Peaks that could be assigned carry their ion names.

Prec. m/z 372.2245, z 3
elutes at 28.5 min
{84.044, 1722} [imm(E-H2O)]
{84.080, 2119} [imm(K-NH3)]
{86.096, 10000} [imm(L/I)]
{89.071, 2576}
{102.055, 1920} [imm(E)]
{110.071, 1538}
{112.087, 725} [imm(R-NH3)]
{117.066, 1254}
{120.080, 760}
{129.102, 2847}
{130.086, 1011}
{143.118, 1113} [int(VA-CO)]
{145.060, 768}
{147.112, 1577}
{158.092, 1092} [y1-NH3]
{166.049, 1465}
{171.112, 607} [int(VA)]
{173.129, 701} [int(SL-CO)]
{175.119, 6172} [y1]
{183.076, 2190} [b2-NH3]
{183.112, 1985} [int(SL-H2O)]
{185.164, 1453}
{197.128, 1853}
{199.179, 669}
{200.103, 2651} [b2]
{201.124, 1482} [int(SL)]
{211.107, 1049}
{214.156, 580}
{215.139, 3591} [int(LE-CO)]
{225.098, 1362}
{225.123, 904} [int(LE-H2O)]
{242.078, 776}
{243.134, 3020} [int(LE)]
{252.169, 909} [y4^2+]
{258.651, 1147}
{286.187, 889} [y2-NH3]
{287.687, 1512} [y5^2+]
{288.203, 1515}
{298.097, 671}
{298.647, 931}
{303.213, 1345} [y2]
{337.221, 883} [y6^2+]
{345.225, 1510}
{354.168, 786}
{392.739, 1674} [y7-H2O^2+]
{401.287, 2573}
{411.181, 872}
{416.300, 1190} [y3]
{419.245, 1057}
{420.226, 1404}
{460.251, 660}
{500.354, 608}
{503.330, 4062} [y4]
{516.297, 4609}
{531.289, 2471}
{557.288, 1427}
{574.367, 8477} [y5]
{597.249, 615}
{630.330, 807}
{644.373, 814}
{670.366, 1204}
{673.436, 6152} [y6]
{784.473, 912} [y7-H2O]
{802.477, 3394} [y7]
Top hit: AQLEVASLKR
Certainty: high, 99%
Precursor mass error: +1.0 ppm
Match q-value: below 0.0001
Protein's organism: Toxoplasma gondii
Precursor neutral mass: 1113.652 Da
Residues whose order the peaks leave open: A1-Q2

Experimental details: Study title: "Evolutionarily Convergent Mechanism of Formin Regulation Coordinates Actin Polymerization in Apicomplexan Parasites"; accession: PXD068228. Source organism: Toxoplasma gondii ME49. The sample: strain: ME49; extract: in-gel tryptic digest. For digestion, trypsin was used. The mass spectrometer used for acquisition was Orbitrap Eclipse.